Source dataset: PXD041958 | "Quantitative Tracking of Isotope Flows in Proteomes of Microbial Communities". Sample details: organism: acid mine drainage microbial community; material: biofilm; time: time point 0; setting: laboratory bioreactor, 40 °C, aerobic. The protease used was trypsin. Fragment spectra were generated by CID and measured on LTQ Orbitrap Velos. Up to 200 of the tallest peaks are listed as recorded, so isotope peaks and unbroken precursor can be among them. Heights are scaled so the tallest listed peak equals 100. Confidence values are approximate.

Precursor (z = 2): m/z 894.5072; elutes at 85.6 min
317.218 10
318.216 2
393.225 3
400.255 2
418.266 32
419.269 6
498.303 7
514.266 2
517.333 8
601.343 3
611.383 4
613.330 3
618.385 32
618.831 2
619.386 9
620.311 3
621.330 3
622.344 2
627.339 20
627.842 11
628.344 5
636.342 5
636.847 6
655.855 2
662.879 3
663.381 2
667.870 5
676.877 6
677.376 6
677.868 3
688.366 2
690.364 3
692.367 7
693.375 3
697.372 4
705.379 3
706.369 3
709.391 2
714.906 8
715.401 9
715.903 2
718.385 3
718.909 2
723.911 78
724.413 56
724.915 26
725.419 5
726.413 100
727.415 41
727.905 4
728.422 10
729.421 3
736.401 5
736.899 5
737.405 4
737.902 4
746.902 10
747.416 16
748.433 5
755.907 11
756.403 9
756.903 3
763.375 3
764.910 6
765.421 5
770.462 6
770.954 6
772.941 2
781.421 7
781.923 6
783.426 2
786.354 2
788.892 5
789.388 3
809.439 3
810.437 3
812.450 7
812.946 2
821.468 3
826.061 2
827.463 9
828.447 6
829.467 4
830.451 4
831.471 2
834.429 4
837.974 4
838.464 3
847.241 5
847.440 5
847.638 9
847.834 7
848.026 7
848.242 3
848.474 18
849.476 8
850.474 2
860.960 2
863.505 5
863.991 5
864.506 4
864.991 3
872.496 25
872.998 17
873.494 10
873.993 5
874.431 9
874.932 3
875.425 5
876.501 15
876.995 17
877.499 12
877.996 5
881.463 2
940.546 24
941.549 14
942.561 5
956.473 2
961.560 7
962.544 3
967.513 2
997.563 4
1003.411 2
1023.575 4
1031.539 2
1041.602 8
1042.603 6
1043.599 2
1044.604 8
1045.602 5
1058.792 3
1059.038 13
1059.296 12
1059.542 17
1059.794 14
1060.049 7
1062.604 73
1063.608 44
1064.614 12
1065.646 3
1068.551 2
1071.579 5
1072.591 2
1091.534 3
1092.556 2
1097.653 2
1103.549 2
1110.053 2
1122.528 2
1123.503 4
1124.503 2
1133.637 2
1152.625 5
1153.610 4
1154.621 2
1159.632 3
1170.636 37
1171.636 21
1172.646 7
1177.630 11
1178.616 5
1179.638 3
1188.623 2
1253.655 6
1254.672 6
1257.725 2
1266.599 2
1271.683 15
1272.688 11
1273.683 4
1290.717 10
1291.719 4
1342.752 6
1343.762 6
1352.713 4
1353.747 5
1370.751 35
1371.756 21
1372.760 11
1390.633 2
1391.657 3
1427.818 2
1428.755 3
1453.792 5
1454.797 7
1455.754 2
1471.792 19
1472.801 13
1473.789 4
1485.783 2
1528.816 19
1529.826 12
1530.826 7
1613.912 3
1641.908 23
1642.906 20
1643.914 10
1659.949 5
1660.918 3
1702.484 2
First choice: ILDRLDTLTETVTGLK [very strong]
Modified residues: none; Chemical formula: C78H138N20O27; Theoretical neutral mass: 1787.0040 Da; Explained intensity: 71%; Cleavages seen: 15 of 15; Observed mass: 1787.000 Da; Order not shown by the fragments: none
Peak labels:
ion	m/z
y3	317.218
y4-18	400.255
y4	418.266
y4 M+1	419.269
b4	498.303
y5	517.333
b5	611.383
y6	618.385
y6 M+1	619.386
b11-18^2+	627.339
b11-18^2+ M+1	627.842
b11-18^2+ M+2	628.344
b11^2+	636.342
y12-18^2+	636.847
b12-18^2+	676.877
b12-17^2+	677.376
b6-17	709.391
y13-18^2+	714.906
y13-17^2+	715.401
y13-17^2+ M+1	715.903
y13^2+	723.911
y13^2+ M+1	724.413
y13^2+ M+2	724.915
y13^2+ M+3	725.419
b6	726.413
b6 M+1	727.415
b6 M+2	728.422
b6 M+3	729.421
b13^2+	736.401
b13^2+ M+1	736.899
b13^2+ M+2	737.405
b13^2+ M+3	737.902
y7	747.416
b14-18^2+	755.907
b14-18^2+ M+1	756.403
b14-18^2+ M+2	756.903
b14^2+	764.910
y14^2+	781.421
y14^2+ M+1	781.923
b7-18	809.439
b7-18 M+1	810.437
b15-18^2+	812.450
b15-18^2+ M+1	812.946
b15^2+	821.468
b7	827.463
y8-18	830.451
y15^2+	837.974
y8	848.474
y8 M+1	849.476
y8 M+2	850.474
b8	940.546
b8 M+1	941.549
b8 M+2	942.561
y9	961.560
b9-18	1023.575
b9	1041.602
b9 M+1	1042.603
b9 M+2	1043.599
y10-18	1044.604
y10-18 M+1	1045.602
y10	1062.604
y10 M+1	1063.608
y10 M+2	1064.614
b10-18	1152.625
b10-17	1153.610
b10-17 M+1	1154.621
y11-18	1159.632
b10	1170.636
b10 M+1	1171.636
b10 M+2	1172.646
y11	1177.630
b11-18	1253.655
b11-17	1254.672
b11	1271.683
b11 M+1	1272.688
b11 M+2	1273.683
y12	1290.717
y12 M+1	1291.719
a12	1342.752
a12 M+1	1343.762
b12	1370.751
b12 M+1	1371.756
b12 M+2	1372.760
b13-18	1453.792
b13-18 M+1	1454.797
b13	1471.792
b13 M+1	1472.801
b14	1528.816
b14 M+1	1529.826
b14 M+2	1530.826
a15	1613.912
b15	1641.908
b15 M+1	1642.906
b15 M+2	1643.914